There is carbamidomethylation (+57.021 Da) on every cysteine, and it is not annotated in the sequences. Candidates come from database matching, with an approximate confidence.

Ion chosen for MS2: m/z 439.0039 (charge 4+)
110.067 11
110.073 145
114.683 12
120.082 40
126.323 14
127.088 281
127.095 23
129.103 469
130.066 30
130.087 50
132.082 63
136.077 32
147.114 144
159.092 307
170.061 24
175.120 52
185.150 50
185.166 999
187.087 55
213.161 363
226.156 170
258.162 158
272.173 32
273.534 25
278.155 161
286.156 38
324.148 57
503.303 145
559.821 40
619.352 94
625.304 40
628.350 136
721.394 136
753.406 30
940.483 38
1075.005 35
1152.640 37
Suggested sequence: VLVWHTRTEKPKMK, very high
PTMs: none
Calculated monoisotopic mass: 1751.9869 Da
Precursor mass error: -0.2 ppm
Share of listed intensity explained: 80%
Protein match: Galactosylgalactosylxylosylprotein 3-beta-glucuronosyltransferase 3 (B3GAT3, O94766)
Observed mass: 1751.986 Da
Peak assignments:
110.073	immonium H
129.103	y1-H2O
130.087	y1-NH3
147.114	y1
159.092	immonium W
185.166	a2
213.161	b2
226.156	internal KP
258.162	internal VW-CO
278.155	y2
286.156	internal VW
324.148	internal WH
503.303	y4
559.821	y9²⁺
619.352	y10-H2O²⁺
628.350	y10²⁺
721.394	y11²⁺

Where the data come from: The sample under study is from Homo sapiens. For digestion, trypsin was used. The experiment used HCD for fragmentation.